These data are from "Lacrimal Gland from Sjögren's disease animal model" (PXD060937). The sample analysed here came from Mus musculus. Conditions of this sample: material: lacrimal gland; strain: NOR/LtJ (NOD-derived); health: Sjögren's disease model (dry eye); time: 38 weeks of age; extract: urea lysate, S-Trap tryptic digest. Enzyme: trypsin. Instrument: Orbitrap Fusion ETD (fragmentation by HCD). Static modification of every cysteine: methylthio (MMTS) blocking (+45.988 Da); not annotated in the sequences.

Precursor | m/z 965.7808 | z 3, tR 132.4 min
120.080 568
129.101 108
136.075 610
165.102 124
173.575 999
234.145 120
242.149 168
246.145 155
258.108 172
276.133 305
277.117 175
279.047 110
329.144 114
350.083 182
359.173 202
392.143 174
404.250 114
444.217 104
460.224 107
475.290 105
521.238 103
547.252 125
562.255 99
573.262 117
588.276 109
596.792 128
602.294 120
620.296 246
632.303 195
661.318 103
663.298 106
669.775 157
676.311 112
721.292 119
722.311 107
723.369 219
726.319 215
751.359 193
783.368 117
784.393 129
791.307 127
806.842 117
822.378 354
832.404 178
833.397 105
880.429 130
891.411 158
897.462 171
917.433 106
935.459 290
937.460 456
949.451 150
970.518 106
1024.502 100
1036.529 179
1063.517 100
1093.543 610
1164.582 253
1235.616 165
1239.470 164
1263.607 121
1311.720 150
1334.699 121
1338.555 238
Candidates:
1. FQSSAVMALQEACEAYLVGLFEDTNL (confidence 90%)
Molecular formula: C127H195N29O42S3
Theoretical neutral mass: 2894.3177 Da
Mass error: +1.0 ppm
Intensity explained: 35%
Bond coverage: 9 of 25
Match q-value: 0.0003
Neutral mass: 2894.321 Da
Order not fixed by the main ion series: F1-Q2, S3-A5, E11-A12, C13-T24, N25-L26
Matched peaks: 120.080 is immonium F, 136.075 is immonium Y, 246.145 is y2, 276.133 is b2, 329.144 is internal QEA, 350.083 is internal EAC, 392.143 is internal FED, 444.217 is y4-H2O, 521.238 is b5, 573.262 is y5-H2O, 602.294 is b6-H2O, 620.296 is b6, 721.292 is y6-NH3, 751.359 is b7, 822.378 is b8, 833.397 is y7-H2O, 891.411 is y8-NH3, 935.459 is b9, 1063.517 is b10, 1263.607 is b12